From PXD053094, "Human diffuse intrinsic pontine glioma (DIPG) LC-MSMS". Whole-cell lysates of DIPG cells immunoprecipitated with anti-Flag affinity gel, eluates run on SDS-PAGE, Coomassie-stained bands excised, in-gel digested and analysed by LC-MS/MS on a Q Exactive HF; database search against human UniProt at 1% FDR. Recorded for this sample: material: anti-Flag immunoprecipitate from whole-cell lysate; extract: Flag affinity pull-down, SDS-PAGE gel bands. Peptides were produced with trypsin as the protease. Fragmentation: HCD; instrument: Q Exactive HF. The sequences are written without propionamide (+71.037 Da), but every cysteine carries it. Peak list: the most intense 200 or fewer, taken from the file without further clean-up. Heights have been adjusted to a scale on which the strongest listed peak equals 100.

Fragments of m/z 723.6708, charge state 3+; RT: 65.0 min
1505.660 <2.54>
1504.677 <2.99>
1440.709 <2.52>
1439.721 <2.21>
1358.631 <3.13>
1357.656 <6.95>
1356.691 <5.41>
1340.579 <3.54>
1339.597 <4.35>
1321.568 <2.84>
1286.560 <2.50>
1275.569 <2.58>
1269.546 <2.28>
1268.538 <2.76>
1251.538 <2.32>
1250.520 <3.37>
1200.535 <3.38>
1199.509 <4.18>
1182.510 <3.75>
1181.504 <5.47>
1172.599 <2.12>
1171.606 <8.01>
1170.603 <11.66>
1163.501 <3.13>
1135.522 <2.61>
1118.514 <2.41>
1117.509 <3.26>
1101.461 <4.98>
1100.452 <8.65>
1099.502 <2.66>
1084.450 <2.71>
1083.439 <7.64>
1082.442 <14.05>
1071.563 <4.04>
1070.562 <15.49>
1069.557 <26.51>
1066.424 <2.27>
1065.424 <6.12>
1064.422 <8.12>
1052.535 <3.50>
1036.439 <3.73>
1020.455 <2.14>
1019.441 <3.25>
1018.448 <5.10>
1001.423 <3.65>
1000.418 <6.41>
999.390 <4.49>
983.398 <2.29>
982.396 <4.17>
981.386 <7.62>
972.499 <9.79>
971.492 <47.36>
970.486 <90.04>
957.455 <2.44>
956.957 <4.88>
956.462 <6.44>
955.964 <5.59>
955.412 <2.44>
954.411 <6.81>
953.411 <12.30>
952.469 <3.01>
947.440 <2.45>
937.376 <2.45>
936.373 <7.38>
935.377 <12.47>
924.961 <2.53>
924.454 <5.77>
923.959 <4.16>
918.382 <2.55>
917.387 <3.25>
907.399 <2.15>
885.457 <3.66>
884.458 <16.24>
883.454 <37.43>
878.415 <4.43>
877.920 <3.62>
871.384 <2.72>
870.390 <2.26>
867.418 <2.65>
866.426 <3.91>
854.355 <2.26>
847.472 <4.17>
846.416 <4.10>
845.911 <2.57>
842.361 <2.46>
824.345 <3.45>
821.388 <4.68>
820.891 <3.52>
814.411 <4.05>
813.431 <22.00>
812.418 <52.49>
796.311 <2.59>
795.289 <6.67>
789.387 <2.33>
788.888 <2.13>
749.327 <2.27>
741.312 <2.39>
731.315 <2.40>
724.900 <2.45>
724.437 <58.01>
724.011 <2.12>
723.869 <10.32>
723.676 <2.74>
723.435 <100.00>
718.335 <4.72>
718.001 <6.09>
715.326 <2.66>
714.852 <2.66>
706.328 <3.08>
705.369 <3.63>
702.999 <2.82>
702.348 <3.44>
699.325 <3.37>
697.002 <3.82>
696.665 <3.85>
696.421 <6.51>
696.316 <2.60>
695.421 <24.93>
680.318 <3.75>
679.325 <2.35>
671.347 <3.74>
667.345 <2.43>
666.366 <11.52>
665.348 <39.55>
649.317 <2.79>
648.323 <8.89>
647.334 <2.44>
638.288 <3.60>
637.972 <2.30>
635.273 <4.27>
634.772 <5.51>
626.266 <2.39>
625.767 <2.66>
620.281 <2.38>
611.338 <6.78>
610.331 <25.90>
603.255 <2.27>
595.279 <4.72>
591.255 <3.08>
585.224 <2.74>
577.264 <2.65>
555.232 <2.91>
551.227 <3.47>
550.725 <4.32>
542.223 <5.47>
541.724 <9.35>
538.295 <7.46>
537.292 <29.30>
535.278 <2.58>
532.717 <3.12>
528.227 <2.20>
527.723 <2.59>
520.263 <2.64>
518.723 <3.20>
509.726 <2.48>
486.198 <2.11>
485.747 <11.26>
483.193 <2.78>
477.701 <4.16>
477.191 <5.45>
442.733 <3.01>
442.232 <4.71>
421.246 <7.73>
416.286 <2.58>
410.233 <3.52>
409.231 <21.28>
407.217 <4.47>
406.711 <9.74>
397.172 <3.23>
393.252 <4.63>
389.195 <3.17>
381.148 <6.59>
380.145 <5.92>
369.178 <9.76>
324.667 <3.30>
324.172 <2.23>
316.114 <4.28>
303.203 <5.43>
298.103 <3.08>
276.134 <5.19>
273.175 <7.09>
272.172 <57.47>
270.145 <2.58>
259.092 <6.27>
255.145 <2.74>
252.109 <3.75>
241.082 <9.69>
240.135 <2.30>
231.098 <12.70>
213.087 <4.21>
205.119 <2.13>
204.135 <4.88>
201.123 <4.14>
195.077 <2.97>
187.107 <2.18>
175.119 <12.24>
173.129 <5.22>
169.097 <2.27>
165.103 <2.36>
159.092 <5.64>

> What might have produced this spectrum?
EEGVNHM[Oxidation]WTVSAFQQHPR - 0.90

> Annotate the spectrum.
175.119 [y1+]; 272.172 [y2+]; 409.231 [y3+]; 205.119 [y3++]; 537.292 [y4+]; 665.348 [y5+]; 812.418 [y6+]; 406.711 [y6++]; 883.454 [y7+]; 442.232 [y7++]; 970.486 [y8+]; 485.747 [y8++]; 1069.557 [y9+]; 535.278 [y9++]; 1170.603 [y10+]; 1356.691 [y11+]; 820.891 [y13++]; 877.920 [y14++]; 955.964 [y16++]; 259.092 [b2+]; 316.114 [b3+]; 999.390 [b8+]; 1100.452 [b9+]; 550.725 [b9++]; 1199.509 [b10+]; 1286.560 [b11+]; 255.145 [y2-NH3+]; 520.263 [y4-NH3+]; 648.323 [y5-NH3+]; 324.667 [y5-NH3++]; 866.426 [y7-NH3+]; 952.469 [y8-H2O+]; 1052.535 [y9-NH3+]; 1439.721 [y12-CH4SO+]; 788.888 [y13-CH4SO++]; 845.911 [y14-CH4SO++]; 923.959 [y16-CH4SO++]; 947.440 [y16-NH3++]; 241.082 [b2-H2O+]; 298.103 [b3-H2O+]; 397.172 [b4-H2O+]; 749.327 [b7-CH4SO+]; 981.386 [b8-H2O+]; 1082.442 [b9-H2O+]; 541.724 [b9-H2O++]; 1135.522 [b10-CH4SO+]; 1181.504 [b10-H2O+]; 591.255 [b10-H2O++]; 1268.538 [b11-H2O+]; 634.772 [b11-H2O++]; 231.098 [a2+]; 718.001 [precursor-NH3+++]; 169.097 [int(VS-H2O)]; 173.129 [int(TV-CO)]; 187.107 [int(VS)]; 201.123 [int(TV)]; 252.109 [int(NH)]; 276.134 [int(FQ)]; 585.224 [int(NHM[Oxidation]W)]; 159.092 [Imm-W]; 273.175 [y2+ isotope]; 407.217 [y6++ isotope]; 410.233 [y3+ isotope]; 442.733 [y7++ isotope]; 538.295 [y4+ isotope]; 542.223 [b9-H2O++ isotope]; 551.227 [b9++ isotope]; 635.273 [b11-H2O++ isotope]; 718.335 [precursor-NH3+++ isotope]; 789.387 [y13-CH4SO++ isotope]; 821.388 [y13++ isotope]; 846.416 [y14-CH4SO++ isotope]; 878.415 [y14++ isotope]; 884.458 [y7+ isotope]; 885.457 [y7+ 2nd isotope]; 924.454 [y16-CH4SO++ isotope]; 924.961 [y16-CH4SO++ 2nd isotope]; 956.462 [y16++ isotope]; 956.957 [y16++ 2nd isotope]; 957.455 [y16++ 3rd isotope]; 971.492 [y8+ isotope]; 972.499 [y8+ 2nd isotope]; 982.396 [b8-H2O+ isotope]; 983.398 [b8-H2O+ 2nd isotope]; 1070.562 [y9+ isotope]; 1071.563 [y9+ 2nd isotope]; 1083.439 [b9-H2O+ isotope]; 1084.450 [b9-H2O+ 2nd isotope]; 1101.461 [b9+ isotope]; 1171.606 [y10+ isotope]; 1172.599 [y10+ 2nd isotope]; 1182.510 [b10-H2O+ isotope]; 1269.546 [b11-H2O+ isotope]

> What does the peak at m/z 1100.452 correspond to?
m/z 1100.452, ion b9+, the first 9 residues (EEGVNHMWT), charge 1+.